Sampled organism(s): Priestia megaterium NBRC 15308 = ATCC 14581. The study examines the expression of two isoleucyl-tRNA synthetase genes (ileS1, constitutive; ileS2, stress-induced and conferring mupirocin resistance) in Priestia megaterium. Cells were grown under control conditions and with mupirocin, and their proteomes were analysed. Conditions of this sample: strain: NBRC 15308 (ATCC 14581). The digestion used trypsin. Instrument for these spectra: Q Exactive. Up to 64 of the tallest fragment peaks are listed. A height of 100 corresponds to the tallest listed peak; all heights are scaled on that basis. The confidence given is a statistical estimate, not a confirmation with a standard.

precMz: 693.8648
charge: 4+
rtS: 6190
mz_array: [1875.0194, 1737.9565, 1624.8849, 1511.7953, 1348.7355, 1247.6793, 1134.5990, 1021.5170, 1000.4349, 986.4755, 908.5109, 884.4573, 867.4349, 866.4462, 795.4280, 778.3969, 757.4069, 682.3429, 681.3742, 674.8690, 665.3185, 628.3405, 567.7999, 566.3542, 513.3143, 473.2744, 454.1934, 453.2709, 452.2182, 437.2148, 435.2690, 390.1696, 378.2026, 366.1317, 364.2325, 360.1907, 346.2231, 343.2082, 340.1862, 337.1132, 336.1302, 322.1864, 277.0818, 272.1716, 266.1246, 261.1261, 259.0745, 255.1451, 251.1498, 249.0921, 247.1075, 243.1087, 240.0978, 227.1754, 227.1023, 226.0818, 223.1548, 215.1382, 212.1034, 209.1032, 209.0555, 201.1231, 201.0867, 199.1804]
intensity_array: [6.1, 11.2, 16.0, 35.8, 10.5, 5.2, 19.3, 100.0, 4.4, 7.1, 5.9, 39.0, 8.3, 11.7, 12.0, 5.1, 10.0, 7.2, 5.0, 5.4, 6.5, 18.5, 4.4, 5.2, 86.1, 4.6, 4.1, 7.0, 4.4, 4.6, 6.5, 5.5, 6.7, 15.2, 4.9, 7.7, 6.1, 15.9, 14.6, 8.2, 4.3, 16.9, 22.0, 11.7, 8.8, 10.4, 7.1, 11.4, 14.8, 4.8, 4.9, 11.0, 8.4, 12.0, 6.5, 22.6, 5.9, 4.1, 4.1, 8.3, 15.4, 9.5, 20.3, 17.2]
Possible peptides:
  NQQEVDIAHLLYTLIHQQDGIAPR (0.99)
PTMs: none | Formula: C122H194N36O38 | Protein: Chaperone protein ClpB (clpB, A0A0B6AXN6) | Protein's organism: Priestia megaterium | Stretches of unproven order: N1-Q2, Q3-A8, G20-I21, P23-R24
Peaks accounted for:
- LL-CO internal, 199.1804
- AH internal, 209.1032
- TL internal, 215.1382
- HL-CO internal, 223.1548
- b2-NH3, 226.0818
- LL internal, 227.1754
- b2, 243.1087
- HL internal, 251.1498
- y2-NH3, 255.1451
- HQ internal, 266.1246
- y2, 272.1716
- IAH internal, 322.1864
- y3, 343.2082
- LYT-H2O internal, 360.1907
- HLL internal, 364.2325
- LYT internal, 378.2026
- IAHL internal, 435.2690
- DIAH internal, 437.2148
- y5, 513.3143
- y10^2+, 567.7999
- y6, 628.3405
- y12^2+, 674.8690
- y8-H2O, 866.4462
- y8-NH3, 867.4349
- y8, 884.4573
- y9, 1021.5170
- y10, 1134.5990
- y11, 1247.6793
- y12, 1348.7355
- y13, 1511.7953
- y14, 1624.8849
- y15, 1737.9565
- y16, 1875.0194